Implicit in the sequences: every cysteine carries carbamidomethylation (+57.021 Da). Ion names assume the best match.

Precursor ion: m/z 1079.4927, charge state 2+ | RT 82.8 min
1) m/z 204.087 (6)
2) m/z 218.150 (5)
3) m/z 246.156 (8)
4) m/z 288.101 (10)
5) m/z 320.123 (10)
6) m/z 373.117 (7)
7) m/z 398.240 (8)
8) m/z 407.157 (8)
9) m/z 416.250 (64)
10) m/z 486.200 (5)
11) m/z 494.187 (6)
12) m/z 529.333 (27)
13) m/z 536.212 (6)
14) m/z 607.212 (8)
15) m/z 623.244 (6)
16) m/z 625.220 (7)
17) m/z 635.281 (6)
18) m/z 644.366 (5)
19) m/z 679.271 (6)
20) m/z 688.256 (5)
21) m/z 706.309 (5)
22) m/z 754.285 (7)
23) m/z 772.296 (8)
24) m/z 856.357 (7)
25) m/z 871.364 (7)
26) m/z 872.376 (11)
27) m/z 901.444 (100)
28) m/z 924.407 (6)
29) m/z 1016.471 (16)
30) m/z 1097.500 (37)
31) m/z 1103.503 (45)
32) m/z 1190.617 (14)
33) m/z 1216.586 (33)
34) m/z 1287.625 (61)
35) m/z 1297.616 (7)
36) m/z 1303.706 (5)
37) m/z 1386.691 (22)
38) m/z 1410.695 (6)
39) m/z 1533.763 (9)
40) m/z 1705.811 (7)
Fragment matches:
- 218.150: y(2) +AK
- 416.250: y(4) +PT
- 529.333: y(5) +L
- 644.366: y(6) +D
- 901.444: y(8) +PC
- 1016.471: y(9) +D
- 1103.503: y(10) +S
- 1216.586: y(11) +L
- 1287.625: y(12) +A
- 1386.691: y(13) +V
- 1533.763: y(14) +F
- 1705.811: y(16) +GD
- 772.296: b(7)
- 871.364: b(8) +V
- 398.240: y(4)-H2O
- 288.101: b(3)-H2O
- 607.212: b(6)-H2O
- 754.285: b(7)-H2O
- 320.123: internal FGD
- 373.117: internal DPC
- 407.157: internal SFGD
- 486.200: internal PCDL
Proposed sequence: MSSFGDFVALSDPCDLPTAK
Match confidence: 0.99
Alternatives: none close
Elemental formula: C94H144N22O32S2
Monoisotopic mass: 2156.9758 Da
Error: -2.3 ppm
Intensity explained: 75%
Backbone bonds with an ion: 12 of 19
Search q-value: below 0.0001
Organism: Nasonia vitripennis
Neutral mass: 2156.971 Da
Order taken from the database: M1-F4, G5-D6, P13-C14, P17-T18, A19-K20
Further peaks fit a co-eluting peptide: MKETAEAYLGM[Oxidation]TVTNAVITVPAYFNDSQR/3 at m/z 1079.52, with b(8) 924.407, y(9) 1097.500, y(11) 1297.616, y(12) 1410.695

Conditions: The sample is from Nasonia vitripennis. Digestion of the proteins employed trypsin. Acquisition was done on Q Exactive HF.